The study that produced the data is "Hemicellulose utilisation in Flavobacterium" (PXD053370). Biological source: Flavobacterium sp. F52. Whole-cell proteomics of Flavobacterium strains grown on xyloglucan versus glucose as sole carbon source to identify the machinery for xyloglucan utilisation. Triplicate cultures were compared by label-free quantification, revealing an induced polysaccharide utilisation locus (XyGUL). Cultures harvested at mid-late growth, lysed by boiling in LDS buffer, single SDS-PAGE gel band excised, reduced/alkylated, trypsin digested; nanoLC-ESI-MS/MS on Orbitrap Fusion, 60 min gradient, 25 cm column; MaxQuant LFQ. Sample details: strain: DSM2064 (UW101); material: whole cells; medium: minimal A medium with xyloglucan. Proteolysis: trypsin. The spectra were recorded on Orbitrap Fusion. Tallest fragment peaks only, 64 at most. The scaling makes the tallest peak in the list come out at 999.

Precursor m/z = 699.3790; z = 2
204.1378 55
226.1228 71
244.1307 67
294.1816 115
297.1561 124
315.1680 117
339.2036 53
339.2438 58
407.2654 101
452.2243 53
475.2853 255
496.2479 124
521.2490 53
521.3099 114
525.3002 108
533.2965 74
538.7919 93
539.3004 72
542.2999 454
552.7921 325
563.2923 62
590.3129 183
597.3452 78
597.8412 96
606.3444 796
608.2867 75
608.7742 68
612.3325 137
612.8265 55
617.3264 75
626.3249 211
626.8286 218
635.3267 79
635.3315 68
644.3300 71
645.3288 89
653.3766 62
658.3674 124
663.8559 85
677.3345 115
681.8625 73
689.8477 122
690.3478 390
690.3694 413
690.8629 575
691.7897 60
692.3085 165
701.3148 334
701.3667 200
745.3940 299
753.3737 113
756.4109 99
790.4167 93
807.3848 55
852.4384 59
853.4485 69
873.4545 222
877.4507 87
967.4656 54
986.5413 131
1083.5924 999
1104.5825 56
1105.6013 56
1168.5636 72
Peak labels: 294.1816 -> y2 +FK, 407.2654 -> y3 +L, 521.3099 -> y4 +N, 658.3674 -> y5 +H, 745.3940 -> y6 +S, 873.4545 -> y7 +Q, 986.5413 -> y8 +I, 1083.5924 -> y9 +P, 542.2999 -> y9^2, 606.3444 -> y10^2 +K, 663.8559 -> y11^2 +D, 315.1680 -> b3 +ADK, 525.3002 -> b5 +PI, 877.4507 -> b8 +QSH, 496.2479 -> b9^2 +N, 1104.5825 -> b10 +L, 552.7921 -> b10^2, 626.3249 -> b11^2 +F, 533.2965 -> y9-H2O^2, 597.3452 -> y10-H2O^2, 597.8412 -> y10-NH3^2, 297.1561 -> b3-H2O, 617.3264 -> b11-H2O^2, 690.3694 -> precursor-H2O^2, 690.8629 -> precursor-NH3^2, 244.1307 -> int DK, 339.2036 -> int PIQ, 452.2243 -> int SHNL, 563.2923 -> int PIQSH, 677.3345 -> int PIQSHN, 626.8286 -> b11^2 13C
Possible identities:
1. ADKPIQSHNLFK - 99%
PTMs: none | Elemental formula: C63H100N18O18 | Theoretical neutral mass: 1396.7463 Da | Intensity explained: 65% | Bond coverage: 11 of 11 | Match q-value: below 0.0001 | Observed mass: 1396.743 Da | Residues whose order the peaks leave open: none